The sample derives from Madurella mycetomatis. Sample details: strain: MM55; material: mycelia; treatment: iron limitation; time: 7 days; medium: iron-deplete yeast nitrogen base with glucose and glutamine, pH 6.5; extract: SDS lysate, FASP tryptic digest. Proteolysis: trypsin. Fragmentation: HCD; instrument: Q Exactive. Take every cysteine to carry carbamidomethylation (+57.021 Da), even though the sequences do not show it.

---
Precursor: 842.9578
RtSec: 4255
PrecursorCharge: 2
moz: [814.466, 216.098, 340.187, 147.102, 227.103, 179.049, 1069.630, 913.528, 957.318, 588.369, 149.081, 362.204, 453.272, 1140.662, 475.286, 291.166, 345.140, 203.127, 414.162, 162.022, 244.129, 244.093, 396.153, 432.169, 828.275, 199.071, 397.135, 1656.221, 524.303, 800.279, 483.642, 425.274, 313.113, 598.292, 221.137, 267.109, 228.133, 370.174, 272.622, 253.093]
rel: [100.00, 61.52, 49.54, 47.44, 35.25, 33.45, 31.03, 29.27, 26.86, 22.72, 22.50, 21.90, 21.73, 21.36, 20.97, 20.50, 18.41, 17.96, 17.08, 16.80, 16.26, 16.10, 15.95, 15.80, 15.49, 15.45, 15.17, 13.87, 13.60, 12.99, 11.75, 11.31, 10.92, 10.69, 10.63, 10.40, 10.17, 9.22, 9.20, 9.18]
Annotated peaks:
291.166: y3
362.204: y4
475.286: y5
588.369: y6
814.466: y8
913.528: y9
1069.630: y11
1140.662: y12
216.098: b2
345.140: b3
432.169: b4
199.071: b2-NH3
414.162: b4-H2O
227.103: PE internal
228.133: AGV internal
244.093: NE internal
340.187: PEL internal
453.272: PELL internal
What it could be:
* TNESLAGVVPELLASGK [99%]
Precursor error: -1.9 ppm; Explained intensity: 59%; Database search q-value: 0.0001; Protein: Protein BCP1 (MMYC01_200143, A0A150ASQ3); Species: Madurella mycetomatis; Precursor neutral mass: 1683.901 Da; Stretches of unproven order: T1-N2, G7-V8, P10-E11, S15-K17